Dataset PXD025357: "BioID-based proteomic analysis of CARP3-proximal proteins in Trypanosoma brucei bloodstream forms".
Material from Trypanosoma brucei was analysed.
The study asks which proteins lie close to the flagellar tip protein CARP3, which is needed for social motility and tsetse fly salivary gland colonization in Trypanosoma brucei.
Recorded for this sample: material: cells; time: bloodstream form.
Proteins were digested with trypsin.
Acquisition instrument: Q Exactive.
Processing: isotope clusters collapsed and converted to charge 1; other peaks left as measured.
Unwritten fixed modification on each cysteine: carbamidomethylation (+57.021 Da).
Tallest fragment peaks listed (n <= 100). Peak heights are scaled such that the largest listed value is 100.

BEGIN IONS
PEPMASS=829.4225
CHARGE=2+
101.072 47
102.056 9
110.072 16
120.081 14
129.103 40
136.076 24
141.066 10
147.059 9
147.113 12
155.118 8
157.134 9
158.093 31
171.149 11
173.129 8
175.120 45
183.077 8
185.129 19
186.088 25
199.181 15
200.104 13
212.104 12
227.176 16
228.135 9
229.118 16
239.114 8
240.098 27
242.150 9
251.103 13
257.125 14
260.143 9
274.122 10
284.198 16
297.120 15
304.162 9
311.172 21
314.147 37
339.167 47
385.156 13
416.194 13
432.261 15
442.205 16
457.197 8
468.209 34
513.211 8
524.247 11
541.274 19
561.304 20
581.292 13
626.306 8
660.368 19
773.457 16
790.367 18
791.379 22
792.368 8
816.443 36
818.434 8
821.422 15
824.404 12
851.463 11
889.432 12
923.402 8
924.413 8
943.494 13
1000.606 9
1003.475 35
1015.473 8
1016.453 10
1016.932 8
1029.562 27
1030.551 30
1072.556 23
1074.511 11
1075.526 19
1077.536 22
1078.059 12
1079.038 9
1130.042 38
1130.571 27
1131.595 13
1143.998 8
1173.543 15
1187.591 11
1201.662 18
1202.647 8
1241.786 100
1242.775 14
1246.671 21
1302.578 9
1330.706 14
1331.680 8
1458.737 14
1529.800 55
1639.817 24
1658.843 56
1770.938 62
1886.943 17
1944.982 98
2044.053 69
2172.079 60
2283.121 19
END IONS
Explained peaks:
175.120 y1 +R
304.162 y2 +E
432.261 y3 +K
561.304 y4 +E
660.368 y5 +V
773.457 y6 +L
1029.562 y8 +QQ
1201.662 y10 +AT
1330.706 y11 +E
1458.737 y12 +Q
1529.800 y13 +A
200.104 b2 +QA
457.197 b4 +QE
158.093 y1-NH3
183.077 b2-NH3
101.072 a1
102.056 immonium E
Possible identities:
  QAQEATQQLVEKER 0.90
Mods: none
Calculated mass: 1656.8431 Da
Taxon: Trypanosoma brucei
Order not shown by the fragments: A5-T6